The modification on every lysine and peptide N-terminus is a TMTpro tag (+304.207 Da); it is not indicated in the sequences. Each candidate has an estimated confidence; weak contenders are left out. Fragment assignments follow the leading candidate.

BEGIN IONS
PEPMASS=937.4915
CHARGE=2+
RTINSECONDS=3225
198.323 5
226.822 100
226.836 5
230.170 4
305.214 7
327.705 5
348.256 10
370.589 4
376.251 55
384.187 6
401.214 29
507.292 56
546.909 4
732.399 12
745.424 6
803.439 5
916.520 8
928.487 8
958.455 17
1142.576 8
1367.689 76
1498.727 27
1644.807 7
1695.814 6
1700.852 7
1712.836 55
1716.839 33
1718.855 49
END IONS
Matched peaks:
* 401.214 = y3
* 958.455 = y9
* 1142.576 = y11
* 1367.689 = y13
* 1498.727 = y14
* 376.251 = b1
* 507.292 = b2
* 732.399 = b4
* 803.439 = b5
* 916.520 = b6
* 384.187 = y3-NH3
* 348.256 = a1
* 928.487 = precursor-H2O^2
* 305.214 = tag ion
Best hit: AMPQALGAQATEPER (strong)
Mods: only the fixed ones; Formula: C73[13C]7H133N21[15N]2O26S; Precursor mass error: -0.2 ppm; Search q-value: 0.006; Termini: one end was not made by the enzyme; Stretches of unproven order: P3-Q4, G7-E12, P13-R15

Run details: Protein cleavage by trypsin. Measured on Orbitrap Fusion Lumos.